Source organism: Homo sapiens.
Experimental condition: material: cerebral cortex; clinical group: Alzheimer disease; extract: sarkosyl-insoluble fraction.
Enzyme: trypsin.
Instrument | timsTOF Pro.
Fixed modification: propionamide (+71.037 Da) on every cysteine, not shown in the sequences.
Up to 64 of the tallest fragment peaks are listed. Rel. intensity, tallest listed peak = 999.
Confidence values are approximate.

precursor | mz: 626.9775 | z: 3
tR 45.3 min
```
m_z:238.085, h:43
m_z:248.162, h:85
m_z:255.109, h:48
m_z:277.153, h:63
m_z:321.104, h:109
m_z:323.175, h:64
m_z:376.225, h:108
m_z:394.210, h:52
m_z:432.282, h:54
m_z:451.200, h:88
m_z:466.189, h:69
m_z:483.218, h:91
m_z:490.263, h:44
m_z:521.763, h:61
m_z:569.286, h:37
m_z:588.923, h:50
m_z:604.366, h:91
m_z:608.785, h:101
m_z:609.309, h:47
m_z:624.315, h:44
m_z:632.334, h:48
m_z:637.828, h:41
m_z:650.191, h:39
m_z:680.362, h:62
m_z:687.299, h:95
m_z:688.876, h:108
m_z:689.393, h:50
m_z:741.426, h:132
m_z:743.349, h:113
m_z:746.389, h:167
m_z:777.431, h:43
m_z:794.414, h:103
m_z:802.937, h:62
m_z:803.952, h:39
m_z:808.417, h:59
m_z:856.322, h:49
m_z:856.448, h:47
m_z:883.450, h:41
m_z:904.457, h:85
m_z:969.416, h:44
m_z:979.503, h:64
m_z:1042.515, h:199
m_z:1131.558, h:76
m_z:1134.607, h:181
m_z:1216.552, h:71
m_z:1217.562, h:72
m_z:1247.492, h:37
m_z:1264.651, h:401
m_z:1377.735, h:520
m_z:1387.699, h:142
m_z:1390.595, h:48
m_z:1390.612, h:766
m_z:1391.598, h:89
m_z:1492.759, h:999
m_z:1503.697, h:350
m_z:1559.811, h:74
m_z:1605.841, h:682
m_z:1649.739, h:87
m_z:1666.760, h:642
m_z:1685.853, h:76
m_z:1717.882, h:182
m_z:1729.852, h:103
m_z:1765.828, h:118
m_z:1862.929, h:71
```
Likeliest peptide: IVYICCGEDHTAALTK
Probability: 99%
Other contenders: none
Calculated monoisotopic mass: 1877.9016 Da; Precursor mass error: +4.8 ppm; Share of listed intensity explained: 36%; Bonds covered: 11 of 15; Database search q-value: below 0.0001; Source protein: Probable E3 ubiquitin-protein ligase HERC4 (HERC4, Q5GLZ8); Location: 244-259; Order taken from the database: G7-E8, T11-A12, A13-L14, T15-K16
Peak assignments:
ion	m/z
y2	248.16
b3	376.23
y4	432.28
internal YIC	451.20
y10(2+)	521.76
y6	604.37
y11(2+)	608.79
y12-NH3(2+)	687.30
y7	741.43
y13-H2O(2+)	743.35
y8	856.45
y10	1042.52
y12	1390.61
y13	1503.70
y14-NH3	1649.74
y14	1666.76
y15	1765.83